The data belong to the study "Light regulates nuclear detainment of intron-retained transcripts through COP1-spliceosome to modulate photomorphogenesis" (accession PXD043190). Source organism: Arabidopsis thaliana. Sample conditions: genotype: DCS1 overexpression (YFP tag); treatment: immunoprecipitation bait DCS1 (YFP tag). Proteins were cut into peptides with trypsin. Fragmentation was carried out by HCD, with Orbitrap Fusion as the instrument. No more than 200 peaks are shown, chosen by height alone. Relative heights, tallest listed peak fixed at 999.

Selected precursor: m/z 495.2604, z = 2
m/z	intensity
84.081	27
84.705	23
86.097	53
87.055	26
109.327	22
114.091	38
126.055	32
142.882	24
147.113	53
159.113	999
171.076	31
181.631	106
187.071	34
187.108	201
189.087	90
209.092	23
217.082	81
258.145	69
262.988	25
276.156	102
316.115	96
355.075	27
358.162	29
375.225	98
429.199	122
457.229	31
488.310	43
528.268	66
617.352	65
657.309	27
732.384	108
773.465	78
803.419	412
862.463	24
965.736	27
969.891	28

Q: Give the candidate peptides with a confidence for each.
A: SVADELVEK
How sure: 0.99

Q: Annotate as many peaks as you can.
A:
  147.11 y1
  276.16 y2
  375.23 y3
  488.31 y4
  617.35 y5
  732.38 y6
  803.42 y7
  187.11 b2
  258.15 b3
  159.11 a2
  187.07 internal AD
  316.12 internal ADE
  358.16 internal DEL
  429.20 internal ADEL
  457.23 internal DELV
  84.08 imm K-NH3
  86.10 imm L/I

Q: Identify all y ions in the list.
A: y1, y2, y3, y4, y5, y6 and y7.

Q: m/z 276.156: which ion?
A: m/z: 276.156 | Ion: y2 | Description: the last 2 residues (EK), charge 1+

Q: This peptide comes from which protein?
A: NADP-dependent glyceraldehyde-3-phosphate dehydrogenase (ALDH11A3, Q1WIQ6), residues 309 to 317; number of other genes with the same peptide: 2.